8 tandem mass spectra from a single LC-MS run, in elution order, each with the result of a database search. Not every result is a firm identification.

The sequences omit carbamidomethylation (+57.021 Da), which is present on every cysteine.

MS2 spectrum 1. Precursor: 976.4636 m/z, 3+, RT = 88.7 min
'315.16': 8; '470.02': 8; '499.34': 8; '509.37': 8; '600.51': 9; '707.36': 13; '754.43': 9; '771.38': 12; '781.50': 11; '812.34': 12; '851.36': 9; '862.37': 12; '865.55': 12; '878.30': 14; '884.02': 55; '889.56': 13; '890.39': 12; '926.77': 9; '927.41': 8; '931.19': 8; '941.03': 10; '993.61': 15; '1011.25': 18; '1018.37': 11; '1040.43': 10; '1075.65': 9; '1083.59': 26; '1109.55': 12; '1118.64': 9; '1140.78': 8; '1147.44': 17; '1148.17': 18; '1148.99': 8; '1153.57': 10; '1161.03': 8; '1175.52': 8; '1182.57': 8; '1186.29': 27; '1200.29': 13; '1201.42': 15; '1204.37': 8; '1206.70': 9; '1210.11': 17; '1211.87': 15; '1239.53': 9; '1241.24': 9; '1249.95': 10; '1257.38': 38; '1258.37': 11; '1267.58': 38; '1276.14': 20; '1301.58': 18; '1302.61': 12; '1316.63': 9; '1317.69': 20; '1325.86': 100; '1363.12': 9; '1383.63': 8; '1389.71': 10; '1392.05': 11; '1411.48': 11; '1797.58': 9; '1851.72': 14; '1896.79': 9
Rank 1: TLSLPELEQQQEQQQEQQQEQVQM 90%
Formula: C120H195N35O48S
Precursor mass error: +2.6 ppm
Share of listed intensity explained: 35%
Backbone bonds with an ion: 9 of 23
Ions assigned: [(1325.86, "b(22)(2+)"), (1257.38, "y(10)-H2O or y(20)(2+)"), (1267.58, "b(11)"), (1083.59, "b(18)(2+)"), (1276.14, "b(21)(2+)"), (1147.44, "y(9)"), (1211.87, "b(20)(2+)"), (993.61, "b(9)-H2O"), (865.55, "b(8)-H2O"), (1018.37, "y(8)"), (1389.71, "b(23)(2+)"), (754.43, "b(7)"), (1316.63, "b(22)-H2O(2+)"), (1239.53, "a(11)")]

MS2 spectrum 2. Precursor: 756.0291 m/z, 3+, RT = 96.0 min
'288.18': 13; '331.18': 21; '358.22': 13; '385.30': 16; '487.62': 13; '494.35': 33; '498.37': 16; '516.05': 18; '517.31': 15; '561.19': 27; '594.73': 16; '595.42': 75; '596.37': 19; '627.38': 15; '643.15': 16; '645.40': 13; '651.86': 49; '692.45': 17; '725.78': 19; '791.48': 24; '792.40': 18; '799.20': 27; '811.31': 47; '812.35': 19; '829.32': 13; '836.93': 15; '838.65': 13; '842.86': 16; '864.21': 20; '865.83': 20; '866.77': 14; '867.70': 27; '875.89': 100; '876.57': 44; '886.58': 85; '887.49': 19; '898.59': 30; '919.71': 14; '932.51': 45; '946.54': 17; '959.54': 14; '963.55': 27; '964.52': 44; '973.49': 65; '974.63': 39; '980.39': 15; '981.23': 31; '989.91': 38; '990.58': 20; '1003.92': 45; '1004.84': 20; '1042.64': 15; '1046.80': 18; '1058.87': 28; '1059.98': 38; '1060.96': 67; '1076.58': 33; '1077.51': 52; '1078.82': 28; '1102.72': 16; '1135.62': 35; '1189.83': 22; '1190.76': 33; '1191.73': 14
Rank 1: SSIDIEN[Deamidated]GFISESQYTYALK 95%
Formula: C101H152N22O37
Precursor mass error: -1.5 ppm
Share of listed intensity explained: 54%
Backbone bonds with an ion: 15 of 19
Ions assigned: [(875.89, "y(15)(2+)"), (886.58, "y(7)"), (595.42, "y(5)"), (1060.96, "b(19)(2+)"), (973.49, "y(8)"), (1077.51, "b(10)"), (651.86, "y(11)(2+)"), (811.31, "y(14)(2+)"), (1003.92, "b(18)(2+)"), (932.51, "y(16)(2+)"), (964.52, "b(9)"), (974.63, "y(8) M+1"), (989.91, "y(17)(2+)"), (494.35, "y(4)"), (331.18, "y(3)"), (887.49, "y(7) M+1"), (596.37, "y(5) M+1"), (1046.80, "y(18)(2+)"), (946.54, "b(9)-H2O"), (385.30, "b(4)-H2O"), (1102.72, "y(9)"), (498.37, "b(5)-H2O"), (627.38, "b(6)-H2O"), (959.54, "b(17)-H2O(2+)"), (288.18, "b(3)"), (645.40, "b(6)")]

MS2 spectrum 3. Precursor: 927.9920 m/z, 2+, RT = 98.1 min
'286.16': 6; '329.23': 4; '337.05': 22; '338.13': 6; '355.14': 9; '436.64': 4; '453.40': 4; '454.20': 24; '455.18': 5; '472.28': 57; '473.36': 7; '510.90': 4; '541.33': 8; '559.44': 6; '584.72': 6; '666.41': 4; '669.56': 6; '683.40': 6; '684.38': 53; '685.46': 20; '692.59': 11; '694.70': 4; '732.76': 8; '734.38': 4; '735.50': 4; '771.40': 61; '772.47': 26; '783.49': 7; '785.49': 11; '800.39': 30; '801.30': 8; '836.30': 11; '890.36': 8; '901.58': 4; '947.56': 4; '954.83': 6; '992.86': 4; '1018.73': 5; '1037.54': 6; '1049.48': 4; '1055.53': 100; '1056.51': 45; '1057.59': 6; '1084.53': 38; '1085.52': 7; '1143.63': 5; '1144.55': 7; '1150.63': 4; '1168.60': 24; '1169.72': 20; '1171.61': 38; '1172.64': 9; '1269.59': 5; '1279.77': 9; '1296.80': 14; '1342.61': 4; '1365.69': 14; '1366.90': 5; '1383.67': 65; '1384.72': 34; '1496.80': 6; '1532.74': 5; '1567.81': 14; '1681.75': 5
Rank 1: [Formyl]-GVTSVSQIFHSPDLAIR 90%
Formula: C82H131N23O26
Precursor mass error: +3.2 ppm
Share of listed intensity explained: 80%
Backbone bonds with an ion: 11 of 16
Ions assigned: [(1055.53, "y(9)"), (1383.67, "y(12) or b(13)"), (771.40, "y(7)"), (472.28, "y(4)"), (684.38, "y(6)"), (1056.51, "y(9) M+1"), (1084.53, "b(10)"), (1171.61, "b(11)"), (800.39, "b(8)"), (772.47, "y(7) M+1"), (454.20, "b(5)-H2O"), (1168.60, "y(10)"), (685.46, "y(6) M+1"), (1169.72, "y(10) M+1"), (1365.69, "y(12)-H2O or b(13)-H2O"), (1567.81, "b(15)"), (1296.80, "y(11)"), (692.59, "y(12)(2+) or b(13)(2+)"), (785.49, "y(14)(2+)"), (836.30, "y(15)(2+)"), (1172.64, "b(11) M+1"), (355.14, "b(4)-H2O"), (801.30, "b(8) M+1"), (541.33, "b(6)-H2O"), (1085.52, "b(10) M+1"), (783.49, "b(8)-NH3"), (473.36, "y(4) M+1"), (1496.80, "b(14)"), (286.16, "b(3)"), (584.72, "y(10)(2+)"), (1037.54, "y(9)-H2O"), (455.18, "b(5)-H2O M+1"), (1143.63, "a(11)"), (666.41, "y(6)-H2O"), (947.56, "b(9)"), (1150.63, "y(10)-H2O")]

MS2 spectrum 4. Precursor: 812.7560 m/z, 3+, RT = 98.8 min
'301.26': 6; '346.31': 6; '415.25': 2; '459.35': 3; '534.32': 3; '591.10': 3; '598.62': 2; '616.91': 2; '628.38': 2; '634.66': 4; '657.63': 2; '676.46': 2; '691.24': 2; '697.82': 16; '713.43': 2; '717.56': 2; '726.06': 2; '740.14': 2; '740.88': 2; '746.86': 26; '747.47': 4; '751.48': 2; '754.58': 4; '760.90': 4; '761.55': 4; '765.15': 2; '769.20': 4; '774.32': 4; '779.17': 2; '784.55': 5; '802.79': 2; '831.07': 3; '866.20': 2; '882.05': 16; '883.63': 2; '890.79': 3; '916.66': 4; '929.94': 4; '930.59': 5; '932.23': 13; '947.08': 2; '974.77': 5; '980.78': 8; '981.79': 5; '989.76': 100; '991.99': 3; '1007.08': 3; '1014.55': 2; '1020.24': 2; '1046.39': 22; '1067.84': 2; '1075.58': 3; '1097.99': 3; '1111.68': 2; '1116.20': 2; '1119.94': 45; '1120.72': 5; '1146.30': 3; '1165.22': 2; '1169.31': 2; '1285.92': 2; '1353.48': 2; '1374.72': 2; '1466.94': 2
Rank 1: VVFLNTQ[Deamidated]LCQFRPDAFGGLPR 45%; or VVFLNTQLCQ[Deamidated]FRPDAFGGLPR 35%; or VVFLN[Deamidated]TQLCQFRPDAFGGLPR 15%
The site of the modification is ambiguous.
Ions assigned under the best match: [(989.76, "y(17)(2+)"), (1119.94, "y(19)(2+)"), (746.86, "y(19)(3+)"), (1046.39, "y(18)(2+)"), (882.05, "y(15)(2+)"), (697.82, "y(18)(3+)"), (932.23, "y(16)(2+)"), (346.31, "b(3)"), (760.90, "y(13)(2+)"), (754.58, "b(12)(2+)"), (916.66, "b(8)"), (459.35, "b(4)"), (1169.31, "y(20)(2+)")]

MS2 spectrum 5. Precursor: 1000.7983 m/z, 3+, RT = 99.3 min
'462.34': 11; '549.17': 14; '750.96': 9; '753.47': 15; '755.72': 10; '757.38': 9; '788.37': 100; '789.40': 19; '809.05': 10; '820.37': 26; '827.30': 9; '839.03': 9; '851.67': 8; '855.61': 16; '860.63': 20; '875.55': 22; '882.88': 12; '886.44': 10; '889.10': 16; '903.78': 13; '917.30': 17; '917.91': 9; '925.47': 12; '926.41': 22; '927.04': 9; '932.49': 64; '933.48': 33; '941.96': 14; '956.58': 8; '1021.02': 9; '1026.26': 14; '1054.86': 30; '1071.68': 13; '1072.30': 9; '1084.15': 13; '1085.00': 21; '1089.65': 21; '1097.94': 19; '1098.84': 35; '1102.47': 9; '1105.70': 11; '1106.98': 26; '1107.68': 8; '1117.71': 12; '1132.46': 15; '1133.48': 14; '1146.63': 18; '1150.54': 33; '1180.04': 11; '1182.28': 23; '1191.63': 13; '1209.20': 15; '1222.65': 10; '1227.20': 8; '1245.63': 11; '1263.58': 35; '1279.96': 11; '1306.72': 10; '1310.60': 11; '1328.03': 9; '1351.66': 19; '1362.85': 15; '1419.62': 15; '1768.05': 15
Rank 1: FSSHVGGTLGQFYQEVLW[Dioxidation]GSPAASDDGR 40%
Ions assigned: [(788.37, "y(8)"), (932.49, "y(10)"), (1263.58, "y(12)"), (933.48, "y(10) M+1"), (1150.54, "y(11)"), (1106.98, "b(20)(2+)"), (1182.28, "b(22)-H2O(2+)"), (875.55, "y(9)"), (860.63, "b(16)-H2O(2+)"), (789.40, "y(8) M+1"), (1146.63, "b(21)-H2O(2+)"), (1026.26, "b(18)-H2O(2+)"), (549.17, "y(5)"), (1071.68, "b(11)"), (925.47, "b(10)-H2O"), (1245.63, "y(12)-H2O"), (462.34, "y(4)"), (1105.70, "y(20)-H2O(2+)"), (886.44, "b(9)"), (755.72, "b(14)(2+)"), (956.58, "y(17)-H2O(2+)")]

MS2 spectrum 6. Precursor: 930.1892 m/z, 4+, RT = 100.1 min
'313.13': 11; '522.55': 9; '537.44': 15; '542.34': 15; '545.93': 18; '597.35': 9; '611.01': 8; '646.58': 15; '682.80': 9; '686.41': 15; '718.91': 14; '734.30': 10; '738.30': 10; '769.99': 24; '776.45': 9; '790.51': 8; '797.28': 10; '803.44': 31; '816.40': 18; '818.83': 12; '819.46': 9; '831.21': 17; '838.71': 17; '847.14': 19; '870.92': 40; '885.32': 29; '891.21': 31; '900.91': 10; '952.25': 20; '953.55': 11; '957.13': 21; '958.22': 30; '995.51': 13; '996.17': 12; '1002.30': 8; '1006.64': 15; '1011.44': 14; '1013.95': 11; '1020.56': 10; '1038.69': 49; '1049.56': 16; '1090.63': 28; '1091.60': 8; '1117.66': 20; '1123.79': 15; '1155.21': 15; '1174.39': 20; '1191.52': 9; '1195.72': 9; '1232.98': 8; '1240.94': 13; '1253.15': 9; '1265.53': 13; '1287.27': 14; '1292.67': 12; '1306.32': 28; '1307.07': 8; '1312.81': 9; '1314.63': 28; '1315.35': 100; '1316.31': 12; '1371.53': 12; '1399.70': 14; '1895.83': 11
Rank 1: KCSGTEASVVAPPPVVLLPDVETPSEEDCMFGN[Deamidated]GK 70%
Ions assigned: [(803.44, "b(8)-H2O"), (1090.63, "b(11)"), (1314.63, "y(24)(2+)"), (957.13, "y(17)(2+)"), (1174.39, "b(23)(2+)"), (952.25, "b(19)(2+)"), (847.14, "b(17)(2+)"), (545.93, "b(11)(2+)"), (686.41, "y(12)(2+)"), (1123.79, "b(22)(2+)"), (1399.70, "y(26)(2+)"), (1371.53, "y(12)"), (734.30, "b(7)"), (797.28, "y(7)-NH3"), (790.51, "b(16)(2+)"), (1091.60, "b(11) M+1")]

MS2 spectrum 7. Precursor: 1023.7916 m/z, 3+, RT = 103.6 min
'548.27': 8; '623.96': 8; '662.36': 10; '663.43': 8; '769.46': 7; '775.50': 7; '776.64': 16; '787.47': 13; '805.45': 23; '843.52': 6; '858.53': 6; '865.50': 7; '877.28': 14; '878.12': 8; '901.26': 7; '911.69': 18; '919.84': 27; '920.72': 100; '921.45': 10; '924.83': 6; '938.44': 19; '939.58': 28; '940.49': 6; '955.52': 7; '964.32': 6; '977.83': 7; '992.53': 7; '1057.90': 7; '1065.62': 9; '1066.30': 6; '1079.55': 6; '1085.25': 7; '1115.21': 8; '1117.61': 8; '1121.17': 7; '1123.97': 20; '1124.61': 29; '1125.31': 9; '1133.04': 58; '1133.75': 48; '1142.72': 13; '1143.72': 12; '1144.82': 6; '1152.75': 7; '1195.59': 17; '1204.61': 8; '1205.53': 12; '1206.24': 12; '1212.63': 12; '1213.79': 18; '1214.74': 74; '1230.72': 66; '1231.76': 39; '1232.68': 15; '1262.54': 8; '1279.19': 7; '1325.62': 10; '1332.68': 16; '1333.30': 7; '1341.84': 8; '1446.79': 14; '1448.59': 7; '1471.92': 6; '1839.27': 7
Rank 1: YTTFEYPNTISFSCN[Deamidated]TGFYLNGADSAK 70%; or YTTFEYPN[Deamidated]TISFSCNTGFYLNGADSAK 10%
The site of the modification is ambiguous.
Ions assigned under the best match: [(920.72, "y(17)(2+)"), (1214.74, "y(22)(2+)"), (1230.72, "b(10)"), (1133.04, "y(21)(2+)"), (1231.76, "b(10) M+1"), (805.45, "b(6)"), (938.44, "y(9)"), (911.69, "y(17)-H2O(2+)"), (1213.79, "b(10)-NH3"), (1195.59, "b(20)-H2O(2+)"), (776.64, "b(13)(2+)"), (877.28, "y(16)(2+)"), (1446.79, "b(12)-H2O"), (787.47, "b(6)-H2O"), (1142.72, "y(11)"), (1212.63, "b(10)-H2O"), (662.36, "y(7)"), (1325.62, "b(23)(2+)"), (921.45, "y(9)-NH3"), (548.27, "y(6)"), (1204.61, "b(20)(2+)"), (1117.61, "b(9)"), (955.52, "b(16)-H2O(2+)"), (775.50, "y(8)"), (1279.19, "y(23)(2+)")]

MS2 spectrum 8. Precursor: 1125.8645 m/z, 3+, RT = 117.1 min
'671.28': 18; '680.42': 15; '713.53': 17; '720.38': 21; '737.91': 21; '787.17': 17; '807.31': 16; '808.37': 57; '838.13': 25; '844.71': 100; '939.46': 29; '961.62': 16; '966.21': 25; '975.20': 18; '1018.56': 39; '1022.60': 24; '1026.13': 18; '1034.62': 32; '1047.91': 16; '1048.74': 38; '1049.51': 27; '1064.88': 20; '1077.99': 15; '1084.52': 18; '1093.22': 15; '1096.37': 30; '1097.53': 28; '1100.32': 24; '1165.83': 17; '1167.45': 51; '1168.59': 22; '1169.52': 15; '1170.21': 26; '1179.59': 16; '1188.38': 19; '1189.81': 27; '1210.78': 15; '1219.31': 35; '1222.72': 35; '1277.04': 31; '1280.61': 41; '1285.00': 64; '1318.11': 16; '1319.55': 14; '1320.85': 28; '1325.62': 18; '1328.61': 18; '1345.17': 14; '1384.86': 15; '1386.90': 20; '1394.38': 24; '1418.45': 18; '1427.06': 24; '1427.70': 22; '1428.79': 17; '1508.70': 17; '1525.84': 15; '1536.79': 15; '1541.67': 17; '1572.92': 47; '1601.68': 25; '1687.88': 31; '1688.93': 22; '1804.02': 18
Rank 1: GRFPLYNLGFGHNVDFNFLEVMSMENN[Deamidated]GR 60%; or GRFPLYNLGFGHNVDFNFLEVMSMEN[Deamidated]NGR 20%
The site of the modification is ambiguous.
Ions assigned under the best match: [(844.71, "b(15)(2+)"), (1285.00, "b(22)(2+)"), (808.37, "y(7)"), (1167.45, "y(10)"), (1572.92, "b(27)(2+) or b(14)"), (1280.61, "y(11)"), (1018.56, "b(9)"), (1048.74, "b(18)(2+)"), (1219.31, "b(21)(2+)"), (1222.72, "b(11)"), (1687.88, "b(15)"), (939.46, "y(8)"), (966.21, "b(17)-H2O(2+)"), (1168.59, "y(10) M+1"), (1427.70, "y(12)"), (1688.93, "b(15) M+1"), (975.20, "b(17)(2+)"), (1541.67, "y(13)"), (1428.79, "y(12) M+1"), (787.17, "b(14)(2+)"), (961.62, "b(8)"), (1179.59, "y(20)(2+)"), (680.42, "b(12)(2+)"), (1384.86, "b(24)-H2O(2+)")]

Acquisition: Biological source: Homo sapiens. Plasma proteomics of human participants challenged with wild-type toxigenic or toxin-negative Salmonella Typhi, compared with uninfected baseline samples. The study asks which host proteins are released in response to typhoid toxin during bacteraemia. Sample details: material: blood plasma, immunodepleted of 14 abundant proteins. Cleavage enzyme: trypsin. The fragmentation method was CID, and the measurements were made on LTQ Orbitrap Elite. Fragment m/z values are accurate only to about 0.5.